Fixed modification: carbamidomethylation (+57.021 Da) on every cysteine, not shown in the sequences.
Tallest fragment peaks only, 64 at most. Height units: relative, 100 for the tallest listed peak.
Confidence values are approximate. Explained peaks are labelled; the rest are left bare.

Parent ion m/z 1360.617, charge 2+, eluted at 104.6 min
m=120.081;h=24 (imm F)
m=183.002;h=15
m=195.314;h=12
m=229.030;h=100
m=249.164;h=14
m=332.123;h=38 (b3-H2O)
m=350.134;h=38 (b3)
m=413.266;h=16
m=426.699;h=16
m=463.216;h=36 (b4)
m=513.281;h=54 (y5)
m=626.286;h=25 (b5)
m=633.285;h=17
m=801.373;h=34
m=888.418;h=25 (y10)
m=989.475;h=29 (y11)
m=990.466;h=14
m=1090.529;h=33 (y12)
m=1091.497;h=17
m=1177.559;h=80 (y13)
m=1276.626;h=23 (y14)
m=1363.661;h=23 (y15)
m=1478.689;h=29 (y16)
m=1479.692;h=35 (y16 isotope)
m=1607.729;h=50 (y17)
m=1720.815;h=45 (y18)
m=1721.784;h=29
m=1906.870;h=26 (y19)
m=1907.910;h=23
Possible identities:
1. DSFIYSTWLEDSVSTTSGGSSPGPSR (firm)
Modifications: none
Elemental formula: C117H174N30O45
Monoisotopic mass: 2719.2249 Da
Share of listed intensity explained: 67%
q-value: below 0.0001
From protein: Rap1 GTPase-activating protein 1 (RAP1GAP, P47736)
Position in protein: 605-630
Organism: Homo sapiens
Observed mass: 2719.219 Da
Stretches of unproven order: D1-F3, S6-T7, S17-S21, P22-R26

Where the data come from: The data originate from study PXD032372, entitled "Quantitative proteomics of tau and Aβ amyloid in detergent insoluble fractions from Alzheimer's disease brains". Material from Homo sapiens was analysed. Sarkosyl-insoluble pellets from frontal cortex of Alzheimer's disease brains were analysed by quantitative proteomics to measure amyloid-beta and tau peptides and their modifications. All runs are from AD brains; there is no control group. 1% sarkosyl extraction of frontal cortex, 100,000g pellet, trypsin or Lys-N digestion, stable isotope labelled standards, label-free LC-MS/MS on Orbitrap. The sample: material: frontal cortex; clinical group: Alzheimer's disease. The digesting enzyme was trypsin. Which instrument and fragmentation? Orbitrap Eclipse and HCD.